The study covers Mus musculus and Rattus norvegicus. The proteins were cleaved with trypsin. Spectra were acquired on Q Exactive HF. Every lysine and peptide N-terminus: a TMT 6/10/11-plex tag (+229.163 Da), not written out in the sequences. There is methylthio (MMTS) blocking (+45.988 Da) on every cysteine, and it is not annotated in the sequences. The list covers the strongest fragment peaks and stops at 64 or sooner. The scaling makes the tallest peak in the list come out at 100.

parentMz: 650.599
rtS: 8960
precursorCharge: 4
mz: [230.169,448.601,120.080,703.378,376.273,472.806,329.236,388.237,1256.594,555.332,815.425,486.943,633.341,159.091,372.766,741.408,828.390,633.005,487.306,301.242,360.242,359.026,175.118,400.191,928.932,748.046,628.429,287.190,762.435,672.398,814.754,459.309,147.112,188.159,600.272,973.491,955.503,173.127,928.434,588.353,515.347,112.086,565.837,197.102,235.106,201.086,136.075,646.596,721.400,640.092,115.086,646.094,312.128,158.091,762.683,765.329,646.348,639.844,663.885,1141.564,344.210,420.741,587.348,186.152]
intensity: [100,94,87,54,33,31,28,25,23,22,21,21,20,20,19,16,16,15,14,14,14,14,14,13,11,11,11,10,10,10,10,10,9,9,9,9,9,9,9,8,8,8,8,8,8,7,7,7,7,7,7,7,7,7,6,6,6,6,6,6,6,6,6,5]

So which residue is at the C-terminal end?
K (lysine).

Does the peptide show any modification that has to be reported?
No modification to report.

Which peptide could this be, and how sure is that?
1) GTVTDFSGFDGRADAEVLRK (99%)

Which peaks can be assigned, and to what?
| m/z | ion |
|---|---|
| 112.086 | imm(R-NH3) |
| 120.080 | imm(F) |
| 201.086 | int(AE) |
| 230.169 | whole tag |
| 235.106 | int(FS) |
| 287.190 | b1 |
| 360.242 | a2 |
| 372.766 | y4++ |
| 376.273 | y1 |
| 388.237 | b2 |
| 400.191 | int(DGRA) |
| 448.601 | y10+++ |
| 459.309 | a3 |
| 472.806 | y6++ |
| 486.943 | y11+++ |
| 487.306 | b3 |
| 515.347 | y2-NH3 |
| 565.837 | y8++ |
| 588.353 | b4 |
| 628.429 | y3-NH3 |
| 633.005 | y15+++ |
| 633.341 | y15+++ 13C |
| 646.094 | parent-H2O++++ |
| 646.348 | parent-NH3++++ |
| 646.596 | parent-NH3++++ 13C |
| 663.885 | y10-NH3++ |
| 672.398 | y10++ |
| 703.378 | b5 |
| 721.400 | y11-NH3++ |
| 828.390 | b14++ |
| 928.434 | b16++ |
| 928.932 | b16++ 13C |
| 1141.564 | b9 |
| 1256.594 | b10 |

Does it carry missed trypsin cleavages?
2 missed, following R12 and R19.